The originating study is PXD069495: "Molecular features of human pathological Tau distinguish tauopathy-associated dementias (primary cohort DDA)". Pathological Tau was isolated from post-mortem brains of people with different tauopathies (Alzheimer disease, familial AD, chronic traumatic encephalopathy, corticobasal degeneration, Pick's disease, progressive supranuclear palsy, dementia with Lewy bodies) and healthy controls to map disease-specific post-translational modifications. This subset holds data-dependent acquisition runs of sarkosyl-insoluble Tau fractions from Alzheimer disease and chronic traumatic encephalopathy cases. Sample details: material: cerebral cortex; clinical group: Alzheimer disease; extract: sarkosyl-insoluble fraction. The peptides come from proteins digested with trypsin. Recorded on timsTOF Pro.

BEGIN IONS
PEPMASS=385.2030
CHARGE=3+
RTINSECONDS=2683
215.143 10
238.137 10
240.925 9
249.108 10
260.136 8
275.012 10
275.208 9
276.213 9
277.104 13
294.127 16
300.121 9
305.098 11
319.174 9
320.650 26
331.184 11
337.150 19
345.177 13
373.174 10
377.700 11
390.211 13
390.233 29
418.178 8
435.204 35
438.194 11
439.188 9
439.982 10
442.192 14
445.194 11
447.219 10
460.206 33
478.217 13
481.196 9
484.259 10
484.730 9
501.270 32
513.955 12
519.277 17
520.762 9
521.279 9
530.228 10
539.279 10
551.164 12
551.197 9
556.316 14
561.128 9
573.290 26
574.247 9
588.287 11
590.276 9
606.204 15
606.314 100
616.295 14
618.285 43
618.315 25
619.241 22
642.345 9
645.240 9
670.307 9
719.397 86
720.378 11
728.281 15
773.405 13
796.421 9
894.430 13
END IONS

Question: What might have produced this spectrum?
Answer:
1) LFC(+71.04)LSEDKK, probability 99%

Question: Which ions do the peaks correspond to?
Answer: y2+ at 275.208 | int(EDK) at 373.174 | y3+ at 390.233 | b3+ at 435.204 | int(LSED) at 445.194 | y7++ at 447.219 | int(SEDK) at 460.206 | y4-H2O+ at 501.270 | y4+ at 519.277 | y8++ at 520.762 | y5-H2O+ at 588.287 | y5+ at 606.314 | y6+ at 719.397

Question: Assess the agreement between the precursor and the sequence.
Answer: The error is +2.0 ppm relative to the theoretical m/z of 385.2022.

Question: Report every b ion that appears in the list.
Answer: b3.

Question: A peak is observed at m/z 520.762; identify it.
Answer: The annotation at m/z 520.762 is y8++, which stands for the last 8 residues (FCLSEDKK), charge 2+.